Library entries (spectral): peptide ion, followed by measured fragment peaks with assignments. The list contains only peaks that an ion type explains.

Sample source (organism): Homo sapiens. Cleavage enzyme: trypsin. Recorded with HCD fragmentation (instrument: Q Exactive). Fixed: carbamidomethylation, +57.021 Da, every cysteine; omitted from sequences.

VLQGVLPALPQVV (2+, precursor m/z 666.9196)
101.071;46 = immonium Q | 118.086;17 = y1 | 185.164;43 = a2 | 213.159;28 = b2 | 217.155;32 = y2 | 270.180;25 = GVL internal
282.181;63 = LPA internal | 285.155;47 = QGV internal | 299.171;14 = LQG internal | 325.186;100 = PQV internal | 339.203;16 = LPQ internal | 341.217;21 = b3
395.264;19 = LPAL internal | 398.239;50 = b4 | 425.239;24 = y4-NH3 | 438.270;15 = LPQV internal | 442.264;88 = y4 | 469.312;19 = a5
480.281;16 = b5-NH3 | 497.306;25 = b5 | 507.290;23 = PALPQ internal | 606.361;13 = PALPQV internal | 610.395;17 = b6 | 778.483;23 = b8
891.562;13 = b9
Chance of being right: 99%